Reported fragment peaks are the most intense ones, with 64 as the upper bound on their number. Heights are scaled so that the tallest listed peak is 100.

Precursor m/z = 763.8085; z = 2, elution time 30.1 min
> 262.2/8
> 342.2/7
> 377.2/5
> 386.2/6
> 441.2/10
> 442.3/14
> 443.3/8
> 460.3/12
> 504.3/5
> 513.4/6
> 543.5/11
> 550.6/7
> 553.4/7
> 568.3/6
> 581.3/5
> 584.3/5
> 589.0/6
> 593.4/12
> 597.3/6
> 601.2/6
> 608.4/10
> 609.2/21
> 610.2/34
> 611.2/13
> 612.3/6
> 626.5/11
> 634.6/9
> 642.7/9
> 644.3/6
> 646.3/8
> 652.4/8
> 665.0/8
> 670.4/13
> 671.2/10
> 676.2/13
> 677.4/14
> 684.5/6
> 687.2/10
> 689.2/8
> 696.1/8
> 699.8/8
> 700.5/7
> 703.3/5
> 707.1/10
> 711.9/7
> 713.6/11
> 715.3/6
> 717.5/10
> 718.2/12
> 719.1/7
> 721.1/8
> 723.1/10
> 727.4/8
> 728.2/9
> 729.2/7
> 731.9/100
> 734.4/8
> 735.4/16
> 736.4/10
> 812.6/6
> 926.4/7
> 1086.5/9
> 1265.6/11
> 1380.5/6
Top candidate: (pyro)-QMVVC(cam)C(cam)NKM(ox)DDK 90%
Modified residues: cyclisation to pyroglutamate on the N-terminus, carbamidomethylation on C5, carbamidomethylation on C6 and oxidation on M9 | Theoretical neutral mass: 1525.6033 Da | Error: -0.6 ppm | Bond coverage: 8 of 11 | Organism: Trypanosoma cruzi | Residues whose order the peaks leave open: Q1-M2, C6-N7, K8-M9
Peak identities:
> 262.2/8 = y2
> 342.2/7 = b3
> 377.2/5 = y3
> 386.2/6 = unknown
> 441.2/10 = b4
> 442.3/14 = unknown
> 443.3/8 = unknown
> 460.3/12 = unknown
> 504.3/5 = unknown
> 513.4/6 = unknown
> 543.5/11 = unknown
> 550.6/7 = unknown
> 553.4/7 = unknown
> 568.3/6 = unknown
> 581.3/5 = unknown
> 584.3/5 = b5-NH3
> 589.0/6 = unknown
> 593.4/12 = y9^2
> 597.3/6 = unknown
> 601.2/6 = b5
> 608.4/10 = unknown
> 609.2/21 = unknown
> 610.2/34 = unknown
> 611.2/13 = unknown
> 612.3/6 = unknown
> 626.5/11 = unknown
> 634.6/9 = unknown
> 642.7/9 = y10^2
> 644.3/6 = unknown
> 646.3/8 = unknown
> 652.4/8 = y5
> 665.0/8 = unknown
> 670.4/13 = unknown
> 671.2/10 = unknown
> 676.2/13 = unknown
> 677.4/14 = unknown
> 684.5/6 = unknown
> 687.2/10 = unknown
> 689.2/8 = unknown
> 696.1/8 = unknown
> 699.8/8 = unknown
> 700.5/7 = unknown
> 703.3/5 = unknown
> 707.1/10 = unknown
> 711.9/7 = unknown
> 713.6/11 = unknown
> 715.3/6 = unknown
> 717.5/10 = unknown
> 718.2/12 = unknown
> 719.1/7 = unknown
> 721.1/8 = unknown
> 723.1/10 = unknown
> 727.4/8 = unknown
> 728.2/9 = unknown
> 729.2/7 = unknown
> 731.9/100 = unknown
> 734.4/8 = unknown
> 735.4/16 = unknown
> 736.4/10 = unknown
> 812.6/6 = unknown
> 926.4/7 = y7
> 1086.5/9 = y8
> 1265.6/11 = b10
> 1380.5/6 = b11

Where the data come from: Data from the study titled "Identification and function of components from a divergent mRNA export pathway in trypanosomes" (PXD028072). Sample organism: Trypanosoma cruzi Dm28c. Sample conditions: strain: Dm28c; genotype: wild type. The proteins were cleaved with trypsin. Instrument used: LTQ Orbitrap XL ETD. MS2 resolution: low (0.5 m/z tolerance).